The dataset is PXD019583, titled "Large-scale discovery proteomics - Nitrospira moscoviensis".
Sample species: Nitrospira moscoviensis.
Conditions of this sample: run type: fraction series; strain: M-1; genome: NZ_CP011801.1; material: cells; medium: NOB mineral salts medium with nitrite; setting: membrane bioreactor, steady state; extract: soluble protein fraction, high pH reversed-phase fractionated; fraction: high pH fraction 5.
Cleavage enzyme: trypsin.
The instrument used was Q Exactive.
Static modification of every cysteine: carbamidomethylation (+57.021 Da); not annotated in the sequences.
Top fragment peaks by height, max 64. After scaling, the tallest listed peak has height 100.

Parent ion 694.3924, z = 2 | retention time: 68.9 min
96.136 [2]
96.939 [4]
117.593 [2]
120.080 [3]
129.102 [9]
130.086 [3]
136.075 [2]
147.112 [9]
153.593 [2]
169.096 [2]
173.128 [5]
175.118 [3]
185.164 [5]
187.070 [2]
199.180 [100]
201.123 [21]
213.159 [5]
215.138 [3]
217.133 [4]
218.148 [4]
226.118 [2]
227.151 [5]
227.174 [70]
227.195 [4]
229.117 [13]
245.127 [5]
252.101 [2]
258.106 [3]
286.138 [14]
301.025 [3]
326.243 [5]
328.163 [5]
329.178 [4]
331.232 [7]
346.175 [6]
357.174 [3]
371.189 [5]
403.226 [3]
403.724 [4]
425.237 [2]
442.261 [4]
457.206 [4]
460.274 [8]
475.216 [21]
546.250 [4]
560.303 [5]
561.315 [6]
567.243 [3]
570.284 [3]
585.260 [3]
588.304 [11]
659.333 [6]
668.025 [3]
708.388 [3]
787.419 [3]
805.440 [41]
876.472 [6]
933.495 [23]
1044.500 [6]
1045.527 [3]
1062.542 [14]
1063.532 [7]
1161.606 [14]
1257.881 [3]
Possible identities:
- LIVEGAPFTEIAK (0.99)
Modified residues: none
Explained intensity: 80%
Bond coverage: 11 of 12
Protein match: Putative Universal stress protein (NITMOv2_3830, A0A0K2GH90)
Protein's organism: Nitrospira moscoviensis
Precursor neutral mass: 1386.770 Da
Peak labels:
199.180,a2
227.174,b2
805.440,y7
933.495,y9
475.216,int. PFTE
201.123,y2-NH3
1161.606,y11
286.138,int. VEG
1062.542,y10
229.117,int. VE
129.102,y1-H2O
147.112,y1
460.274,y4
331.232,y3
561.315,y5
346.175,int. PFT
876.472,y8
659.333,int. PFTEIA
245.127,int. PF
328.163,int. PFT-H2O
213.159,int. IV
326.243,b3
185.164,int. IV-CO
217.133,int. PF-CO
218.148,y2
442.261,y4-H2O
708.388,y6
403.226,y7^2+
120.080,imm(F)
130.086,y1-NH3
357.174,int. VEGA
258.106,int. EGA
169.096,int. AP
226.118,int. GAP
187.070,int. EG